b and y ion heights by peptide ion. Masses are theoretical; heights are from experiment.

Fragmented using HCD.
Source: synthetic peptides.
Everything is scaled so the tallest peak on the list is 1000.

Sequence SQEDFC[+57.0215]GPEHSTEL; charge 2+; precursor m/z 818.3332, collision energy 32
216.098 = 1000 "b2", 869.400 = 442 "y8", 1420.568 = 336 "y12", 586.283 = 297 "y5", 1029.431 = 284 "y9", 1176.499 = 271 "y10", 1291.526 = 256 "y11", 460.167 = 184 "b4"
345.140 = 182 "b3", 812.378 = 161 "y7", 607.236 = 71 "b5", 1274.474 = 49 "b11", 1187.442 = 44 "b10", 132.102 = 44 "y1", 261.145 = 25 "y2", 1375.522 = 25 "b12"
715.326 = 24 "y6", 767.266 = 21 "b6", 362.192 = 13 "y3"

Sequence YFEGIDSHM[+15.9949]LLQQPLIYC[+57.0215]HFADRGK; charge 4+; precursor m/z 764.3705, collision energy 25
915.448 = 1000 "y23^3", 872.433 = 646 "y22^3", 738.874 = 492 "y12^2", 311.139 = 481 "b2", 964.470 = 297 "y24^3", 661.808 = 237 "b11^2", 815.732 = 201 "y20^3", 866.933 = 164 "y14^2"
748.379 = 117 "y18^3", 802.904 = 115 "y13^2", 789.867 = 111 "b13^2", 777.389 = 111 "y19^3", 923.475 = 98 "y15^2", 440.182 = 98 "b3", 830.427 = 77 "y7", 147.113 = 70 "y1"
605.266 = 60 "b10^2", 725.837 = 56 "b12^2", 159.092 = 33 "y4^3"

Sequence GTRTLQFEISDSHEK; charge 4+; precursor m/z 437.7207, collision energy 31
702.305 = 1000 "y6", 657.368 = 387 "b6", 159.076 = 385 "b2", 815.389 = 381 "y7", 500.246 = 360 "y4", 529.309 = 355 "b5", 147.113 = 304 "y1", 416.225 = 228 "b4"
408.198 = 223 "y7^2", 615.273 = 217 "y5", 351.656 = 202 "y6^2", 413.214 = 126 "y3", 276.155 = 102 "y2", 250.627 = 88 "y4^2", 546.254 = 82 "y9^2", 315.178 = 82 "b3"
944.432 = 80 "y8", 329.188 = 71 "b6^2", 265.158 = 62 "b5^2", 804.436 = 53 "b7", 472.720 = 51 "y8^2", 158.092 = 48 "b3^2", 207.111 = 46 "y3^2", 933.479 = 27 "b8"
795.400 = 27 "y13^2", 364.505 = 26 "y9^3", 567.301 = 23 "b10^2"

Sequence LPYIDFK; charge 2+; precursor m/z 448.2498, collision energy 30
391.708 = 1000 "y6^2", 294.181 = 931 "y2", 782.408 = 578 "y6", 685.356 = 550 "y5", 147.113 = 377 "y1", 211.144 = 325 "b2", 522.292 = 300 "y4", 409.208 = 229 "y3"
602.318 = 113 "b5", 374.207 = 75 "b3"

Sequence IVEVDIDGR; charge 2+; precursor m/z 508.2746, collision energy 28
803.389 = 1000 "y7", 213.160 = 393 "b2", 674.347 = 284 "y6", 575.278 = 235 "y5", 902.458 = 147 "y8", 342.202 = 137 "b3", 232.140 = 110 "y2", 460.251 = 83 "y4"
347.167 = 65 "y3", 451.733 = 24 "y8^2", 441.271 = 17 "b4", 556.298 = 13 "b5", 402.198 = 13 "y7^2", 288.143 = 10 "y5^2", 669.382 = 9 "b6", 175.119 = 5 "y1"
337.677 = 3 "y6^2"

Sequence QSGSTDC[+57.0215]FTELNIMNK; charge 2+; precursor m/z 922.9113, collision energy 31
392.196 = 1000 "y3", 261.156 = 875 "y2", 619.323 = 682 "y5", 962.498 = 665 "y8", 1109.566 = 494 "y9", 861.450 = 473 "y7", 505.280 = 456 "y4", 732.407 = 412 "y6"
147.113 = 346 "y1", 216.098 = 340 "b2", 1384.624 = 340 "y11", 1269.597 = 295 "y10", 576.226 = 98 "b6", 1629.725 = 96 "y14", 273.119 = 73 "b3"

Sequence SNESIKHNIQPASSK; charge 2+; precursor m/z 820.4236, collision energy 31
489.267 = 1000 "y5", 1151.580 = 567 "b10", 981.511 = 463 "y9", 1109.606 = 281 "y10", 321.177 = 260 "y3", 844.452 = 212 "y8", 1023.522 = 197 "b9", 418.157 = 153 "b4"
202.082 = 150 "b2", 655.365 = 148 "y12^2", 234.145 = 121 "y2", 617.325 = 112 "y6", 331.125 = 109 "b3", 1319.670 = 88 "b12", 910.438 = 86 "b8", 730.409 = 84 "y7"
719.886 = 84 "y13^2", 660.339 = 71 "b12^2", 703.855 = 68 "b13^2", 747.371 = 65 "b14^2", 576.294 = 61 "b10^2", 531.241 = 60 "b5", 555.307 = 56 "y10^2", 392.214 = 55 "y4"
147.113 = 53 "y1", 1309.722 = 42 "y12", 491.259 = 42 "y9^2", 1222.690 = 36 "y11", 611.849 = 33 "y11^2", 1406.702 = 29 "b13", 776.908 = 29 "y14^2", 796.395 = 27 "b7"
624.820 = 22 "b11^2", 659.336 = 20 "b6", 512.265 = 19 "b9^2"

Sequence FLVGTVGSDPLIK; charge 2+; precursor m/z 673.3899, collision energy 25
261.160 = 1000 "b2", 986.552 = 986 "y10", 729.414 = 916 "y7", 1085.620 = 657 "y11", 828.483 = 419 "y8", 470.334 = 359 "y4", 543.314 = 289 "y11^2", 360.228 = 205 "b3"
929.530 = 202 "y9", 672.393 = 137 "y6", 518.297 = 125 "b5", 617.366 = 86 "b6", 147.113 = 72 "y1", 417.250 = 58 "b4", 876.446 = 49 "b9", 585.361 = 48 "y5"
599.856 = 42 "y12^2", 260.197 = 40 "y2", 465.269 = 37 "y9^2", 1199.667 = 21 "b12", 674.387 = 18 "b7", 1198.704 = 13 "y12", 414.745 = 13 "y8^2", 493.779 = 10 "y10^2"

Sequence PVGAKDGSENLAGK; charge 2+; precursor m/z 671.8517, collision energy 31
573.791 = 1000 "y12^2", 1146.575 = 752 "y12", 890.421 = 680 "y9", 204.134 = 638 "y2", 623.325 = 595 "y13^2", 275.171 = 477 "y3", 1018.516 = 456 "y10", 775.394 = 416 "y8"
325.187 = 385 "b4", 197.128 = 344 "b2", 254.150 = 316 "b3", 1139.569 = 298 "b12", 1068.532 = 236 "b11", 478.228 = 183 "b10^2", 147.113 = 176 "y1", 453.282 = 163 "b5"
955.448 = 157 "b10", 534.770 = 152 "b11^2", 509.762 = 119 "y10^2", 568.309 = 115 "b6", 502.298 = 113 "y5", 1089.553 = 110 "y11", 841.405 = 102 "b9", 1196.591 = 97 "b13"
388.255 = 85 "y4", 1245.643 = 83 "y13", 570.288 = 66 "b12^2", 718.373 = 63 "y7", 545.280 = 54 "y11^2", 625.330 = 22 "b7", 712.362 = 21 "b8", 631.341 = 20 "y6"
598.799 = 18 "b13^2"

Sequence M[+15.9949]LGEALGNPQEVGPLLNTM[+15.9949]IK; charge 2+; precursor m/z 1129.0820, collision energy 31
1002.565 = 1000 "y9", 1455.788 = 696 "y13", 261.127 = 605 "b2", 518.228 = 527 "b5", 622.323 = 435 "y5", 447.191 = 371 "b4", 1101.634 = 321 "y10", 945.544 = 319 "y8"
508.280 = 242 "y4", 802.376 = 241 "b8", 735.407 = 239 "y6", 631.312 = 226 "b6", 318.148 = 210 "b3", 1626.852 = 185 "y15", 1230.676 = 165 "y11", 728.397 = 138 "y13^2"
407.232 = 137 "y3", 688.333 = 134 "b7", 1569.830 = 67 "y14", 260.197 = 67 "y2", 1739.936 = 53 "y16", 1255.599 = 51 "b12", 147.113 = 46 "y1", 1156.530 = 44 "b11"
1358.735 = 36 "y12", 1027.488 = 30 "b10", 848.491 = 25 "y7", 899.429 = 22 "b9", 1810.973 = 19 "y17", 1312.620 = 15 "b13", 1635.841 = 10 "b16"

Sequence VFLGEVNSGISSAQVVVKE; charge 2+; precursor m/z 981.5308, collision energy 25
276.155 = 1000 "y2", 247.144 = 898 "b2", 1317.701 = 730 "y13", 946.520 = 714 "y9", 375.224 = 540 "y3", 474.292 = 539 "y4", 1116.626 = 524 "y11", 546.292 = 511 "b5"
1203.658 = 436 "y12", 645.361 = 324 "b6", 859.488 = 319 "y8", 1416.769 = 316 "y14", 573.361 = 248 "y5", 1602.833 = 239 "y16", 360.228 = 192 "b3", 701.419 = 153 "y6"
858.462 = 149 "y17^2", 1016.541 = 144 "b10", 1059.604 = 140 "y10", 772.456 = 123 "y7", 417.250 = 109 "b4", 759.404 = 106 "b7", 846.436 = 96 "b8", 1545.812 = 94 "y15"
1488.769 = 80 "b15", 1389.701 = 71 "b14", 1715.917 = 71 "y17", 903.457 = 59 "b9", 1587.838 = 46 "b16", 1686.906 = 33 "b17", 1103.573 = 29 "b11", 801.920 = 25 "y16^2"
1261.642 = 16 "b13"